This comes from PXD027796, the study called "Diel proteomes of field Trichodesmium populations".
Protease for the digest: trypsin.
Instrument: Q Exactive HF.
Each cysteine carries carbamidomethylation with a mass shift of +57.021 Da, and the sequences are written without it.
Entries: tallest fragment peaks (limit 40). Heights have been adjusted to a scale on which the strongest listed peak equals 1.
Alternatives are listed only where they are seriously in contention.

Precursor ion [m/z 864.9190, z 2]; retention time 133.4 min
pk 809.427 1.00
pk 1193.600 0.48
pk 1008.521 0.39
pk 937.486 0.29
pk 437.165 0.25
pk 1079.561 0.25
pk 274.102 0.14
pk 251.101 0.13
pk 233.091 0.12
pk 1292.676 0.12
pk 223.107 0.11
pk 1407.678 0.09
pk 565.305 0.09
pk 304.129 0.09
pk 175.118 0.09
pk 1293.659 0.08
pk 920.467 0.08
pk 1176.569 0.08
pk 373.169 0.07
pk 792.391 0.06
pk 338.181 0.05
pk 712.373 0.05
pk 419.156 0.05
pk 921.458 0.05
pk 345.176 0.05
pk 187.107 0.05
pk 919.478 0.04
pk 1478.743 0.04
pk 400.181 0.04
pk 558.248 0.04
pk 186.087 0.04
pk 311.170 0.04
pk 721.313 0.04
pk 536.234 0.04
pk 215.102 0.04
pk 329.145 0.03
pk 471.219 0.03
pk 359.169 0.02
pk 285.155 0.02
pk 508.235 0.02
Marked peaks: 175.118 is y1+, 338.181 is y2+, 565.305 is y5+, 712.373 is y6+, 809.427 is y7+, 937.486 is y8+, 1008.521 is y9+, 1079.561 is y10+, 1193.600 is y11+, 1292.676 is y12+, 1478.743 is y14+, 251.101 is b2+, 437.165 is b4+, 536.234 is b5+, 721.313 is b7+, 920.467 is y8-NH3+, 1176.569 is y11-NH3+, 233.091 is b2-H2O+, 304.129 is b3-H2O+, 419.156 is b4-H2O+, 223.107 is a2+, 508.235 is a5+, 186.087 is int NA, 187.107 is int DV-CO, 215.102 is int DV, 274.102 is int SAD, 285.155 is int VNA, 329.145 is int DVN, 359.169 is int PFGG, 373.169 is int SADV, 400.181 is int ADVN
First choice: YSADVNAAQPFGGIYR, probability 99%
Chemical formula: C78H113N21O24
Error: -1.9 ppm
Bond coverage: 11 of 15
Precursor neutral mass: 1727.823 Da